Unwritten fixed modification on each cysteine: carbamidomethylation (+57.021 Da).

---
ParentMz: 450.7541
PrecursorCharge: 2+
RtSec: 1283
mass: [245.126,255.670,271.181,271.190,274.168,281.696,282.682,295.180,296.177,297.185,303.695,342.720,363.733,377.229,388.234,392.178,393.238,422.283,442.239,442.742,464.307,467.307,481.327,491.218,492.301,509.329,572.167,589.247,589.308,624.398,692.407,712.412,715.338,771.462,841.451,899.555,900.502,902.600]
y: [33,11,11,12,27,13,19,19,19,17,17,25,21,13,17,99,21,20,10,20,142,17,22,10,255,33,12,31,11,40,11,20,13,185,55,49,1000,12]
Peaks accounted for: y3 = 392.178 | b4 = 509.329 | b5++ = 303.695 | b6++ = 377.229 | b3-NH3 = 393.238 | b4-NH3 = 492.301 | b5-NH3++ = 295.180 | prec-NH3++ = 442.239 | prec = 900.502
Top hit: RRPVPFE
How sure: fairly confident, 90%
Next best: none found
Modified residues: none
Chemical formula: C41H65N13O10
Calculated mass: 899.4977 Da
Mass error: -4.5 ppm
Intensity explained: 62%
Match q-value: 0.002
Protein's organism: Caulobacter vibrioides
Measured neutral mass: 899.494 Da
Termini: one end was not made by the enzyme
Residues whose order the peaks leave open: R1-V4

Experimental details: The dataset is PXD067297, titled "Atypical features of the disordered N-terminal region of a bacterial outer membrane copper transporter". organism=Caulobacter vibrioides NA1000. Caulobacter vibrioides strains with mutated or truncated PcoB (outer membrane copper transporter) and PcoA were compared by proteomics of periplasmic/outer membrane fractions. The study asks how the PcoB N-terminal domain affects PcoA and PcoB abundance and stability. Peptides were generated by digestion with trypsin. Run on timsTOF Pro.